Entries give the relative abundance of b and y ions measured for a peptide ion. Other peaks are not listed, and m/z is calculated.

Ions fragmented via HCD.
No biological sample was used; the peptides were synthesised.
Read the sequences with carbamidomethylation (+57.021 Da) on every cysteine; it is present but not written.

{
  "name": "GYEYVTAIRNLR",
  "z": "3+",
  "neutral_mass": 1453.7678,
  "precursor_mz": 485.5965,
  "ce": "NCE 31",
  "MZ": [175.119, 221.092, 350.135, 371.738, 422.262, 471.796, 553.327, 617.849],
  "relInt": [5, 13, 3, 3, 13, 19, 63, 100],
  "ann": ["y1", "b2", "b3", "y6²⁺", "y7²⁺", "y8²⁺", "y9²⁺", "y10²⁺"]
}

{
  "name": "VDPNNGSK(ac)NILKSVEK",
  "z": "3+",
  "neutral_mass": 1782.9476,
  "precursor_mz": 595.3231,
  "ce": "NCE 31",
  "MZ": [147.113, 215.103, 276.155, 462.256, 550.837, 590.351, 594.353, 622.864, 679.886, 703.435, 736.907, 785.433, 842.947, 930.562, 1244.721],
  "relInt": [21, 24, 9, 16, 3, 10, 3, 22, 36, 19, 50, 100, 14, 9, 5],
  "ann": ["y1", "b2", "y2", "y4", "y9²⁺", "y5", "y10²⁺", "y11²⁺", "y12²⁺", "y6", "y13²⁺", "y14²⁺", "y15²⁺", "y8", "y11"]
}

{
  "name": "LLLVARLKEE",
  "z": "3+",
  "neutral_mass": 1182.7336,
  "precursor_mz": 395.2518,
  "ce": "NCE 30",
  "MZ": [148.060, 227.175, 277.103, 373.214, 405.198, 422.748, 479.290, 535.832, 674.383, 745.420, 844.489, 957.573],
  "relInt": [16, 37, 3, 10, 3, 34, 100, 27, 6, 79, 76, 12],
  "ann": ["y1", "b2", "y2", "y6²⁺", "y3", "y7²⁺", "y8²⁺", "y9²⁺", "y5", "y6", "y7", "y8"]
}

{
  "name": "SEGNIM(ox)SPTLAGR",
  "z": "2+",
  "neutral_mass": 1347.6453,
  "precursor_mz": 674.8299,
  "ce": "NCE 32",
  "MZ": [175.119, 217.082, 232.140, 274.103, 303.178, 307.685, 388.146, 416.262, 424.718, 481.260, 501.230, 517.309, 538.282, 566.793, 614.362, 648.266, 701.394, 735.298, 848.429, 961.514, 1075.556, 1132.578],
  "relInt": [5, 41, 26, 12, 28, 2, 32, 9, 3, 7, 18, 6, 1, 2, 79, 4, 100, 2, 86, 18, 3, 9],
  "ann": ["y1", "b2", "y2", "b3", "y3", "y6²⁺", "b4", "y4", "y8²⁺", "y9²⁺", "b5", "y5", "y10²⁺", "y11²⁺", "y6", "b6", "y7", "b7", "y8", "y9", "y10", "y11"]
}

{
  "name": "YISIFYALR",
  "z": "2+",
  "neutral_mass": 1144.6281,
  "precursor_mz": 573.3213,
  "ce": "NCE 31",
  "MZ": [175.119, 277.155, 359.240, 364.187, 522.303, 669.372, 782.456, 869.488, 982.572],
  "relInt": [3, 13, 2, 5, 9, 25, 10, 100, 5],
  "ann": ["y1", "b2", "y3", "b3", "y4", "y5", "y6", "y7", "y8"]
}

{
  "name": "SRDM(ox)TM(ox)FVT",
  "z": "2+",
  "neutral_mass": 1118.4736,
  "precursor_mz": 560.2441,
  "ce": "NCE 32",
  "MZ": [120.066, 219.134, 244.140, 304.129, 359.167, 377.647, 451.181, 506.203, 607.250, 754.286, 901.354, 1000.423],
  "relInt": [18, 6, 2, 7, 3, 42, 11, 6, 26, 100, 94, 9],
  "ann": ["y1", "y2", "b2", "b5²⁺", "b3", "b6²⁺", "b7²⁺", "b4", "b5", "b6", "b7", "b8"]
}

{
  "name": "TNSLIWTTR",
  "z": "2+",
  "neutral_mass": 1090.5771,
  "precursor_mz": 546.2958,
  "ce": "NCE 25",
  "MZ": [175.119, 216.098, 303.130, 377.214, 416.214, 563.294, 676.378, 715.377, 789.462, 876.494],
  "relInt": [7, 38, 24, 14, 5, 100, 81, 12, 36, 69],
  "ann": ["y1", "b2", "b3", "y3", "b4", "y4", "y5", "b6", "y6", "y7"]
}

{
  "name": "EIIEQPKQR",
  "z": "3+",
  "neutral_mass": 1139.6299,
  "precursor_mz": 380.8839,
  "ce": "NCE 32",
  "MZ": [175.119, 216.140, 243.134, 264.666, 303.178, 328.696, 393.217, 431.272, 449.759, 528.325, 656.384, 785.426],
  "relInt": [14, 3, 10, 18, 9, 2, 16, 9, 14, 100, 17, 14],
  "ann": ["y1", "y3²⁺", "b2", "y4²⁺", "y2", "y5²⁺", "y6²⁺", "y3", "y7²⁺", "y4", "y5", "y6"]
}

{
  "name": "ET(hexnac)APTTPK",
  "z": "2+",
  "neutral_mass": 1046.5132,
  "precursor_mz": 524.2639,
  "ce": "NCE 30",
  "MZ": [147.113, 244.166, 272.160, 307.679, 345.213, 446.261, 543.314, 614.351],
  "relInt": [2, 45, 49, 10, 18, 6, 100, 29],
  "ann": ["y1", "y2", "y5²⁺", "y6²⁺", "y3", "y4", "y5", "y6"]
}

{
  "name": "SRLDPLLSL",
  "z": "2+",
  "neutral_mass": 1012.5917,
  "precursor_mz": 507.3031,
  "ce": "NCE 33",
  "MZ": [132.102, 219.134, 244.140, 285.156, 332.218, 341.698, 398.240, 441.756, 472.251, 569.304, 682.388, 795.472, 882.504],
  "relInt": [24, 71, 1, 5, 3, 4, 3, 4, 62, 26, 100, 68, 13],
  "ann": ["y1", "y2", "b2", "b5²⁺", "y3", "b6²⁺", "b7²⁺", "b8²⁺", "b4", "b5", "b6", "b7", "b8"]
}

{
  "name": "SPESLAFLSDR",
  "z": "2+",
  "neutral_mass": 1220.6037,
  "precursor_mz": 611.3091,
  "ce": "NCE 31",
  "MZ": [175.119, 185.092, 290.146, 314.135, 377.178, 401.167, 490.262, 514.251, 567.793, 585.288, 637.330, 708.367, 732.356, 821.452, 908.484, 1037.526, 1047.499],
  "relInt": [17, 31, 3, 29, 18, 17, 25, 6, 33, 8, 60, 100, 2, 39, 80, 45, 1],
  "ann": ["y1", "b2", "y2", "b3", "y3", "b4", "y4", "b5", "y10²⁺", "b6", "y5", "y6", "b7", "y7", "y8", "y9", "b10"]
}